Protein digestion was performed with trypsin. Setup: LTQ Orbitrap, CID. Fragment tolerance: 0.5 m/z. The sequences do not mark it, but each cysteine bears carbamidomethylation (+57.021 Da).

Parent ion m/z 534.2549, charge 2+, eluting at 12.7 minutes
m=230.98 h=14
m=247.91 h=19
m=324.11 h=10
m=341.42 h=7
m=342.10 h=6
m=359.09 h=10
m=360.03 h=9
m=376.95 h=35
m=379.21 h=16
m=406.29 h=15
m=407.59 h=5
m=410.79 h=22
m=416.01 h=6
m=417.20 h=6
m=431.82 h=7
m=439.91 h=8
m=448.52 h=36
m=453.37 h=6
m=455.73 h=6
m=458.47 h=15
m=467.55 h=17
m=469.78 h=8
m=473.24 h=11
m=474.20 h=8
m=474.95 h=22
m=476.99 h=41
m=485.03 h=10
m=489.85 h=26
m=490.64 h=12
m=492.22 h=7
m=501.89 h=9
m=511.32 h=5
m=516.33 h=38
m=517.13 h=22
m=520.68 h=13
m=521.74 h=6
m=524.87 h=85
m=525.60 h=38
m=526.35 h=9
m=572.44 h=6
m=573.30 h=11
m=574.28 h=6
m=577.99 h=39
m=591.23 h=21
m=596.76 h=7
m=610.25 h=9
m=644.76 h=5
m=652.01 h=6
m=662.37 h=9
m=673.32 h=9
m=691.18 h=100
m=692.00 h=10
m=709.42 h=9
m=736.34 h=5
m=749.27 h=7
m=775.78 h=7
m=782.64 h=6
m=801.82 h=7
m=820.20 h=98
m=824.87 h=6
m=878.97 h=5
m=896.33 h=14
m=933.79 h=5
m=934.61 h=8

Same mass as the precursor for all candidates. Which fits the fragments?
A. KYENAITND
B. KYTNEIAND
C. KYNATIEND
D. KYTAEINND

C
Matched b and y fragment ions: 6 for A, 7 for B, 13 for C and 6 for D.

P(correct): 0.99
Ion assignments:
| m/z | ion |
|---|---|
| 691.18 | b6 |
| 820.20 | b7 |
| 524.87 | parent-H2O²⁺ |
| 476.99 | b4 |
| 577.99 | b5 |
| 376.95 | y3 |
| 489.85 | y4 |
| 591.23 | y5 |
| 247.91 | y2 |
| 230.98 | y2-NH3 |
| 692.00 | b6 isotope |
| 673.32 | b6-H2O |
| 662.37 | y6 |